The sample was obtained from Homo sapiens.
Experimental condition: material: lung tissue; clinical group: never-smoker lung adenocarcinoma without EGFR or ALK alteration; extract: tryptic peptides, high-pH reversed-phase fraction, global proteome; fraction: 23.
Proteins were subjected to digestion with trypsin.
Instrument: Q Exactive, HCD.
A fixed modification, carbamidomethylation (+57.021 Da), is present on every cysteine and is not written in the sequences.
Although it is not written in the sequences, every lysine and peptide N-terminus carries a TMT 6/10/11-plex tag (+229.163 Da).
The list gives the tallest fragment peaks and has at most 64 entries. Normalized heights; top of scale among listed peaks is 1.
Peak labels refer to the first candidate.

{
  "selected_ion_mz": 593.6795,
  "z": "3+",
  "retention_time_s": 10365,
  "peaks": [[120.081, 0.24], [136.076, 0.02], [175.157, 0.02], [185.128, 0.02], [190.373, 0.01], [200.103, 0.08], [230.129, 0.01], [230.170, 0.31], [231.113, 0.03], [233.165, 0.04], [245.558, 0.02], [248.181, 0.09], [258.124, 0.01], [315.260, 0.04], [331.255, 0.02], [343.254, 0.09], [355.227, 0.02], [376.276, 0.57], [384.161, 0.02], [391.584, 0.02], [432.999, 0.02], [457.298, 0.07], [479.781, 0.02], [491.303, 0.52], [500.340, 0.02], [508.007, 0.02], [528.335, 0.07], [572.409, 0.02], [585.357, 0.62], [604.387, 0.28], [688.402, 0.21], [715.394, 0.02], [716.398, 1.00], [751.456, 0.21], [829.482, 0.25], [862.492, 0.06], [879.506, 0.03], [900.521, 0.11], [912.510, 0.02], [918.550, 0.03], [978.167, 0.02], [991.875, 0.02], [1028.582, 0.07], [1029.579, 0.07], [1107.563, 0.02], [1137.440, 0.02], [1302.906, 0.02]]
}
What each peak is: {"y1 +K": 376.276, "y2 +D": 491.303, "y3 +I": 604.387, "y4 +F": 751.456, "b1 +I": 343.254, "b2 +N": 457.298, "b3 +A": 528.335, "b4 +G": 585.357, "b5 +M": 716.398, "b6 +L": 829.482, "b7 +A": 900.521, "b8 +Q": 1028.582, "y5-NH3": 862.492, "a1": 315.260, "a3": 500.340, "a5": 688.402, "LA internal": 185.128, "AQ internal": 200.103, "imm F": 120.081, "cleaved tag": 230.170, "b8 iso1": 1029.579}
Best match: INAGMLAQFIDK
Confidence in the match: very strong
Close rivals: nothing close
Mods: only the fixed ones | Mass error: +0.0 ppm | Share of listed intensity explained: 89% | Bond coverage: 11 of 11 | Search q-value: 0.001 | Observed mass: 1778.017 Da | Residues whose order the peaks leave open: none